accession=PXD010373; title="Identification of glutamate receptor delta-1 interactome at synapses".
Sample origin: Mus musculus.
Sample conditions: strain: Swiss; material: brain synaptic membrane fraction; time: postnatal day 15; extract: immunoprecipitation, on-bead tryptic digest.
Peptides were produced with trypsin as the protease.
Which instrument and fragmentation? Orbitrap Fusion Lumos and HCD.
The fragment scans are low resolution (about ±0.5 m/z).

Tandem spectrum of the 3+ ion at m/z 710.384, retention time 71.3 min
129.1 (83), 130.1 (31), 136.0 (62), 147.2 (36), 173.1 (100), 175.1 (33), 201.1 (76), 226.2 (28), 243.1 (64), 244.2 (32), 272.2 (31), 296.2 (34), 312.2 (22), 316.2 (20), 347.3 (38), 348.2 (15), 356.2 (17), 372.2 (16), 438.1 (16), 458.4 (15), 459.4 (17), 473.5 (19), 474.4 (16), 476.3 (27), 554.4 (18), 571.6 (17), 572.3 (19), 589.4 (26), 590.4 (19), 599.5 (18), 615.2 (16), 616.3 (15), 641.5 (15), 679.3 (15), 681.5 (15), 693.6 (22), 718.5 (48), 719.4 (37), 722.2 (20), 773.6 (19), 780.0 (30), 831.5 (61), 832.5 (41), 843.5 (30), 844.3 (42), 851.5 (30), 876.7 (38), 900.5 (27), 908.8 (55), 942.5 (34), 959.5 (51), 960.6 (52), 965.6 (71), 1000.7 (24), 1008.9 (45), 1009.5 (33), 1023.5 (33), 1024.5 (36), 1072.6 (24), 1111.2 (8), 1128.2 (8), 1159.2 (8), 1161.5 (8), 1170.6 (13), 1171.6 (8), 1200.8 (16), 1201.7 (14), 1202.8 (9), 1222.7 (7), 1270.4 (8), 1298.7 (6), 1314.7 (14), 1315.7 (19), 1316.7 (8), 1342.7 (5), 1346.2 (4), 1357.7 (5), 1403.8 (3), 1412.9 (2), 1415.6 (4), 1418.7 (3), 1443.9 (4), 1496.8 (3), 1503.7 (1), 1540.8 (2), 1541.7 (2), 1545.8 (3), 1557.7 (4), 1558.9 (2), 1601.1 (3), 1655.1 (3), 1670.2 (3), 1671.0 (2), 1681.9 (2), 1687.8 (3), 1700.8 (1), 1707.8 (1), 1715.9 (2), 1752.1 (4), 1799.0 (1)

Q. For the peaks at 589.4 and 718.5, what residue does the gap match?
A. Here the gap is 129.1, a match for glutamate (E) with its residue mass of 129.0.

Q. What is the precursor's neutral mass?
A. The calculation (m/z − 1.00728) × 3 returns 2128.130 Da.

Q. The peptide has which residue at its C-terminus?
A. The residue is lysine (K).

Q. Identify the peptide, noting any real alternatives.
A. LSLEEDKNQLQLELESLK, probability 99%

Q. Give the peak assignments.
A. 173.1 is a2 | 129.1 is y1-H2O | 201.1 is b2 | 831.5 is y7 | 908.8 is y15^2 | 959.5 is y8 | 718.5 is y6 | 1008.9 is y17^2 | 844.3 is y14^2 | 832.5 is y7 13C | 347.3 is y3 | 147.2 is y1 | 296.2 is b3-H2O | 942.5 is y8-NH3 | 476.3 is y4 | 589.4 is y5 | 1072.6 is y9 | 722.2 is y12^2 | 572.3 is b5 | 1200.8 is y10 | 1201.7 is y10 13C | 1314.7 is y11 | 1170.6 is b10 | 1171.6 is b10 13C | 1298.7 is b11 | 1540.8 is b13

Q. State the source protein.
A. Family with sequence similarity 184, member A (Fam184a, E9PW83), residues 524 to 541.

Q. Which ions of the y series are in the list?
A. y1, y3, y4, y5, y6, y7, y8, y9, y10, y11, y12, y14, y15 and y17.